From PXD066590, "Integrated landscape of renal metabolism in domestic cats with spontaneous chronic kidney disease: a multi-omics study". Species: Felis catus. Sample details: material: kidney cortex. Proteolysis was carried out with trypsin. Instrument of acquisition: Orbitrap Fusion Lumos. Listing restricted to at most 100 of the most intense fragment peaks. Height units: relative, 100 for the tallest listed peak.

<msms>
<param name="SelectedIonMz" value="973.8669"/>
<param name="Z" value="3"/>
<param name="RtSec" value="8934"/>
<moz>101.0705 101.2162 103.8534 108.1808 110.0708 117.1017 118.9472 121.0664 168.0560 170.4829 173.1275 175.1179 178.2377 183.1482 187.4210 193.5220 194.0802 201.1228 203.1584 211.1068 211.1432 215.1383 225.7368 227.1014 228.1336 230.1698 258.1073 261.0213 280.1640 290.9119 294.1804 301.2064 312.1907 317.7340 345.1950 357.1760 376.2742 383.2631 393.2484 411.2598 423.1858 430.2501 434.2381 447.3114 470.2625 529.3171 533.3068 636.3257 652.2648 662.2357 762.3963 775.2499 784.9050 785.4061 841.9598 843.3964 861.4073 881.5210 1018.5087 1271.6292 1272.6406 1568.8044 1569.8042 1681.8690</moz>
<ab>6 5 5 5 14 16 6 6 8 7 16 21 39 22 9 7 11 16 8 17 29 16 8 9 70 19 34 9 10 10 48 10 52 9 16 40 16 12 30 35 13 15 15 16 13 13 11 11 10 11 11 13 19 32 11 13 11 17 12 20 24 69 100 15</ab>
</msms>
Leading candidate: VQELSLSAPLTVLPTVTC(cam)EHTIEILR
Certainty: probable
Lower-ranked matches: -
Mods: carbamidomethylation on C18
Calculated mass: 2918.5787 Da
Precursor error: +0.1 ppm
Bond coverage: 8 of 25
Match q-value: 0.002
Species: Felis catus
Observed mass: 2918.579 Da
What each peak is: 101.0705 Q immonium, 110.0708 H immonium, 175.1179 y1, 211.1068 b2-NH3, 228.1336 b2, 294.1804 int PLT-H2O, 312.1907 int PLT, 357.1760 b3, 411.2598 int PLTV, 470.2625 b4, 636.3257 y10++, 784.9050 y13++, 785.4061 y13++ isotope, 881.5210 y7, 1271.6292 y10, 1272.6406 y10 isotope, 1568.8044 y13, 1569.8042 y13 isotope, 1681.8690 y14